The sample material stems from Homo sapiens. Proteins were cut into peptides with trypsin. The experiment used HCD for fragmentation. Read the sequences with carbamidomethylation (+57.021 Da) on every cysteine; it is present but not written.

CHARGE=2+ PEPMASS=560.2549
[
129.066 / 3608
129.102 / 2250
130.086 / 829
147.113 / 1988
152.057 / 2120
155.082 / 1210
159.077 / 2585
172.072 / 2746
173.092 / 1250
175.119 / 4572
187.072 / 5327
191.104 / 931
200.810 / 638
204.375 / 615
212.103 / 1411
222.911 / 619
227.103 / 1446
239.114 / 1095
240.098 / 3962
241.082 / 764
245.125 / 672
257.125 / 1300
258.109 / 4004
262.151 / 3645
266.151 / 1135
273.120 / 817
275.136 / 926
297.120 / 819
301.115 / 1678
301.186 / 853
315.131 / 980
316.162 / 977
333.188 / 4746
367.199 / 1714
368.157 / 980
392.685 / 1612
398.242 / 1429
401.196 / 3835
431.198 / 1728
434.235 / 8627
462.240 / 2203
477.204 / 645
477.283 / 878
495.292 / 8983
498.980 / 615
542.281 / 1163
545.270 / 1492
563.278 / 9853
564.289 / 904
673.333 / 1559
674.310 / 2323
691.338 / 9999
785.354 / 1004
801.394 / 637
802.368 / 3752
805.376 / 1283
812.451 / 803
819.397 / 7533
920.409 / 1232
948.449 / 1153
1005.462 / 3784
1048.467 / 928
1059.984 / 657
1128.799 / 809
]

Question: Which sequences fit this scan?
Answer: [Carbamyl]-AGEQQETASR - 99%

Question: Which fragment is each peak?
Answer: 155.082 is int. TA-H2O, 159.077 is int. AS, 172.072 is b2, 173.092 is int. TA, 175.119 is y1, 187.072 is int. GE, 240.098 is int. EQ-H2O, 245.125 is y2-NH3, 257.125 is int. QQ, 258.109 is int. EQ, 262.151 is y2, 273.120 is a3, 297.120 is int. GEQ-H2O, 301.115 is b3, 315.131 is int. GEQ, 316.162 is y3-NH3, 333.188 is y3, 401.196 is y7-H2O++, 434.235 is y4, 545.270 is y5-H2O, 563.278 is y5, 673.333 is y6-H2O, 674.310 is y6-NH3, 691.338 is y6, 802.368 is y7-NH3, 819.397 is y7, 1005.462 is y9

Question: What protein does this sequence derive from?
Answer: Nuclear mitotic apparatus protein 1 (NUMA1, Q14980), residues 926 to 935.